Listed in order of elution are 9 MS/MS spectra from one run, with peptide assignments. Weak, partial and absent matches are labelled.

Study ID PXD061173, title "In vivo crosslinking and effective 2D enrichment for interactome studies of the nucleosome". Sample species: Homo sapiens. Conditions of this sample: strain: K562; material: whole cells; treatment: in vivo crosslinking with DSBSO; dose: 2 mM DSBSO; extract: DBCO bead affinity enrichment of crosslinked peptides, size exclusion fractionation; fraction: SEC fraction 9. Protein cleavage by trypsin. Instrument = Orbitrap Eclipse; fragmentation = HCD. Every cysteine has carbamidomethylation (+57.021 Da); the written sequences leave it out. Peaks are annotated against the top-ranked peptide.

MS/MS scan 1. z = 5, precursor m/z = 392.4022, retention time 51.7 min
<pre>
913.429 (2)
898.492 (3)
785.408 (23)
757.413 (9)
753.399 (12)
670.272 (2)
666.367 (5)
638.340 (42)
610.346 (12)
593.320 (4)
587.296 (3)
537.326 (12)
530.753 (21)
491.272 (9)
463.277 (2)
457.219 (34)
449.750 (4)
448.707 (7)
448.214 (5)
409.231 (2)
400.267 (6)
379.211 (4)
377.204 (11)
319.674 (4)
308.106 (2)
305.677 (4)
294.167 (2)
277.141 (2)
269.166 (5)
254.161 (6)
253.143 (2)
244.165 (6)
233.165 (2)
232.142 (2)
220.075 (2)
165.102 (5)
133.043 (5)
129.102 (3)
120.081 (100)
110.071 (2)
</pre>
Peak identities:
- y2, 244.17
- y3, 400.27
- y4, 537.33
- y4++, 269.17
- y5, 666.37
- y6, 753.40
- y6++, 377.20
- y7, 913.43
- y7++, 457.22
- y8++, 530.75
- y9++, 587.30
- b2, 254.16
- b5, 491.27
- b6, 638.34
- b6++, 319.67
- b7, 785.41
- b8, 898.49
- b8++, 449.75
- y1-H2O, 129.10
- y7-H2O++, 448.21
- y7-NH3++, 448.71
- a5, 463.28
- a6, 610.35
- a7, 757.41
- internal-HR, 294.17
- internal-FC, 308.11
- Imm-H, 110.07
- Imm-F, 120.08
- Imm-C(cam), 133.04
Suggested sequence: RPPS(-h2o)AFFLFCSEHRPK
How sure: 85%
Modifications: dehydration on S4
Order not shown by the fragments: R1-P2, P3-A5, P15-K16

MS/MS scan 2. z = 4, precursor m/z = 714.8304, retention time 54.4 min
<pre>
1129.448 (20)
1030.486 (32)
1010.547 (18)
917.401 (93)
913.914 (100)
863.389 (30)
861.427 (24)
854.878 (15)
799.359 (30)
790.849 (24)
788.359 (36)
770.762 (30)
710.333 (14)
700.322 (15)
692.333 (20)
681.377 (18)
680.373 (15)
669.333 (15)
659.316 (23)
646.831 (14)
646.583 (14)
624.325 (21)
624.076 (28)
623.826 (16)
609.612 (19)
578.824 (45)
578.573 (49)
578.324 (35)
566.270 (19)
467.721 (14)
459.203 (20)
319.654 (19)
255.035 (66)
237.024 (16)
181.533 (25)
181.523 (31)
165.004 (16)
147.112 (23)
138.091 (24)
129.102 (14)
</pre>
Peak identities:
- y1, 147.11
- y9++, 566.27
- y10++, 659.32
- y14++, 863.39
- y15++, 913.91
- y15+++, 609.61
- b9, 1030.49
- y1-H2O, 129.10
- y14-NH3++, 854.88
- precursor-H2O++++, 710.33
Suggested sequence: LVTSPCCIVTSTYGWTANM(ox)ERIMK, carrying a sodium ion in place of a proton (+21.982 Da) at an undetermined site
How sure: 25%
Next best: LVTSPCCIVTSTYGWTANMERIM(ox)K with a sodium ion in place of a proton (+21.982 Da) (unlocalised) (15%)

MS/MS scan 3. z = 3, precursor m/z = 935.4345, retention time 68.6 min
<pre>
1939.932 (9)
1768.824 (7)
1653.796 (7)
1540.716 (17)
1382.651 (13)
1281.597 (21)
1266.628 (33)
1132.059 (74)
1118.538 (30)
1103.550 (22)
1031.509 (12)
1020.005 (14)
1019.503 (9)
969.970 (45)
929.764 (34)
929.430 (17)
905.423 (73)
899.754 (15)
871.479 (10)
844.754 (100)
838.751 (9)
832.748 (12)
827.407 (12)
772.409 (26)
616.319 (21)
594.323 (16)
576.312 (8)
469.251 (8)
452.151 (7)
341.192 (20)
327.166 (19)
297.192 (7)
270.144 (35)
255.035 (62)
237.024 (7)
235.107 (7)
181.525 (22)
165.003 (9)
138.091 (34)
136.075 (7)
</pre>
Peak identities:
- y3, 341.19
- y4, 469.25
- y5, 616.32
- y7, 772.41
- y8, 871.48
- y9, 1031.51
- y10, 1118.54
- y11, 1281.60
- y12, 1382.65
- y14, 1540.72
- y15, 1653.80
- y15++, 827.41
- y16, 1768.82
- y18++, 969.97
- b7-H3PO4++, 327.17
- Imm-Y, 136.08
Suggested sequence: MS(ph)ARGPAIGIDLGTTYSCVGVFQHGK picked at isotope +2
How sure: 90%
Modifications: phosphorylation on S2
Order not shown by the fragments: M1-I8, G9-I10, G13-T14, G20-V21, H24-K26

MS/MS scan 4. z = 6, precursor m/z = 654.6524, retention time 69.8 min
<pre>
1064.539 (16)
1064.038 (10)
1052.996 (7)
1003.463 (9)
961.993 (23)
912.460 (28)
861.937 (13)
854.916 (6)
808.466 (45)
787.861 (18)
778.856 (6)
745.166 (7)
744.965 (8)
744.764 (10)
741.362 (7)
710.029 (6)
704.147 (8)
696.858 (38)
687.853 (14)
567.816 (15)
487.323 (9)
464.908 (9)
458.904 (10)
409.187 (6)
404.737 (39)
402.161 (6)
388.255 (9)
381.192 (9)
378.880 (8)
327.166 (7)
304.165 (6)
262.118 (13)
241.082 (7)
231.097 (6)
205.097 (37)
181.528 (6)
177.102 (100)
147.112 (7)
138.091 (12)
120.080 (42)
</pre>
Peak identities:
- y1, 147.11
- b2, 205.10
- b3, 262.12
- b4, 409.19
- a2, 177.10
- a4, 381.19
- internal-GFV, 304.17
- Imm-F, 120.08
Suggested sequence: GFGFVTMTNYEEAAMAIASLN(deam)GYRLGDKILQVS(ph)FK
How sure: 30%
Next best: GFGFVTMTN(deam)YEEAAMAIASLNGYRLGDKILQVS(ph)FK (5%)

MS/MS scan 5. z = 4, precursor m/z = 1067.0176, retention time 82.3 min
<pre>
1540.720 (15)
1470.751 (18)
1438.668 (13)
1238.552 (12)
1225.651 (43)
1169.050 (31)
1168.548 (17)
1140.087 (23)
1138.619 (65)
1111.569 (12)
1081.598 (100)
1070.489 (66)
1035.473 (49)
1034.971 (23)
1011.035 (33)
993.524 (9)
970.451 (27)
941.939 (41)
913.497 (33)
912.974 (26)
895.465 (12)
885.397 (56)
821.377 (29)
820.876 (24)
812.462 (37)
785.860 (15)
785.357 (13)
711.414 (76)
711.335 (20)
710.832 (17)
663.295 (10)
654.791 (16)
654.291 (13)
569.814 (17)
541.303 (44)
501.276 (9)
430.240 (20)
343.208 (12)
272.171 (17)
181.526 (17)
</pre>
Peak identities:
- y2, 272.17
Suggested sequence: GVGAEPLLPWNRMLQTQNAAFQPNQY(ph)QM(ox)LAGPGGYPPR picked at isotope +1
How sure: 15%
Next best: GVGAEPLLPWNRMLQTQNAAFQPNQYQM(ox)LAGPGGY(ph)PPR picked at isotope +1 (10%); QPPHSRPCLPTAQACT(ph)MSHHPAASHDGAQPLRVLFRR (10%)

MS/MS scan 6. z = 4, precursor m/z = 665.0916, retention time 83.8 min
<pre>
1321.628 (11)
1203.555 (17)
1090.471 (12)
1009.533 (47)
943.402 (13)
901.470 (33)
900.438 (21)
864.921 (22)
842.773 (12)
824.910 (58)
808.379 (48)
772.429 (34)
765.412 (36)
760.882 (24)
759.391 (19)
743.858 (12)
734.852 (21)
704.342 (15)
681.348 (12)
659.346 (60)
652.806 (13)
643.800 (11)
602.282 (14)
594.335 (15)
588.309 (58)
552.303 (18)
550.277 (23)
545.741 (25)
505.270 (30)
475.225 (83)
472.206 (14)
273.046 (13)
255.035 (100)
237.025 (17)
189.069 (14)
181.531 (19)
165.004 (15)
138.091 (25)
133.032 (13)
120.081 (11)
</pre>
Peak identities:
- y5, 588.31
- y6, 659.35
- y7, 772.43
- b14+++, 505.27
Suggested sequence: NVKITDSEASKPKDGQDAIAQSPEK picked at isotope +1
How sure: 50%

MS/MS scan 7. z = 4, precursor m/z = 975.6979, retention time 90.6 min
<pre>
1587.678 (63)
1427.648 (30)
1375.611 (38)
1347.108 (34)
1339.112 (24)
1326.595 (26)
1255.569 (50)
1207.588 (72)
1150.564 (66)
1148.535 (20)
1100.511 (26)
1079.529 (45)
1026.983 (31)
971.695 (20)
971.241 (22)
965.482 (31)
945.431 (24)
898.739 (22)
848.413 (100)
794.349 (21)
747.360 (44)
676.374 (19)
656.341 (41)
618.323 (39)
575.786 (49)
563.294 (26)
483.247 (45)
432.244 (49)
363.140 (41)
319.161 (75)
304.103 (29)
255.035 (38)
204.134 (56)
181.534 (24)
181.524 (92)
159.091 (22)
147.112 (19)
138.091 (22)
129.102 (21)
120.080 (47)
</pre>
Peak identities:
- y1, 147.11
- y2, 204.13
- y3, 319.16
- y4, 432.24
- y5, 618.32
- y6, 747.36
- y7, 848.41
- y1-H2O, 129.10
- Imm-F, 120.08
- Imm-W, 159.09
Suggested sequence: KHTGS(ph)GILS(ph)MANAGPNTNGSQFFICTAKTEWLDGK picked at isotope +1
How sure: 10%
Next best: KHTGSGILS(ph)MANAGPNTNGSQFFICT(ph)AKTEWLDGK picked at isotope +1 (5%); KHT(ph)GS(ph)GILSMANAGPNTNGSQFFICTAKTEWLDGK picked at isotope +1 (5%); KHT(ph)GSGILS(ph)MANAGPNTNGSQFFICTAKTEWLDGK picked at isotope +1 (5%)

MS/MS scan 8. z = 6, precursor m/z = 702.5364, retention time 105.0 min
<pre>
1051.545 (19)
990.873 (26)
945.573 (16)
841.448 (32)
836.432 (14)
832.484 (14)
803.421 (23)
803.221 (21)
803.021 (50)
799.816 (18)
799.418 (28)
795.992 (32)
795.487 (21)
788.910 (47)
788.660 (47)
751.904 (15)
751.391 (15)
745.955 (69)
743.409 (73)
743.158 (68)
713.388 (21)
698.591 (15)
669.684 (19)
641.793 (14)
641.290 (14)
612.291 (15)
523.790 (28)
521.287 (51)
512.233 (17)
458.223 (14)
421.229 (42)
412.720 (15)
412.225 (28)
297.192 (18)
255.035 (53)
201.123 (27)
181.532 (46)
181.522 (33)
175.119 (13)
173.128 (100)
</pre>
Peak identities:
- y1, 175.12
- y8, 832.48
- y9, 945.57
- y14++, 745.96
- y15++, 795.49
- b16-H3PO4++, 803.42
- y15++ M+1, 795.99
Suggested sequence: ESLKNS(ph)ATEAAKPAKPDEKGEMQVVPVLVHLLSAISSVR picked at isotope +1
How sure: 15%
Next best: ES(ph)LKN(deam)SATEAAKPAKPDEKGEMQVVPVLVHLLSAISSVR (15%); ES(ph)LKNSATEAAKPAKPDEKGEMQVVPVLVHLLSAISSVR picked at isotope +1 (10%); ESLKNSAT(ph)EAAKPAKPDEKGEMQVVPVLVHLLSAISSVR picked at isotope +1 (10%)

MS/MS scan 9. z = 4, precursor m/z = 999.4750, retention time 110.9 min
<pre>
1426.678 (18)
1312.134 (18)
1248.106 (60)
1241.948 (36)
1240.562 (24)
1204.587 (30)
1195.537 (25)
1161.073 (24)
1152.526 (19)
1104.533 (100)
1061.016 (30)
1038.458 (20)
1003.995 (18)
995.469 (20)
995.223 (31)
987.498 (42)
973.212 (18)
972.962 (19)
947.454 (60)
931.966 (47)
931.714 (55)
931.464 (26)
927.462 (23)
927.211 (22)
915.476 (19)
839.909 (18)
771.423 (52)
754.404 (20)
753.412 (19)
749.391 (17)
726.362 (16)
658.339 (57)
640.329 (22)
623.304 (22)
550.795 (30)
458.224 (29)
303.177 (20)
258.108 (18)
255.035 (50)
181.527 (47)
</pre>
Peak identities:
- y7, 987.50
- y8++, 550.80
- b15++, 839.91
Suggested sequence: SLAEEYGLDTINKDEIISSMDNPDNEIVLY(ph)LMLR picked at isotope +1
How sure: 30%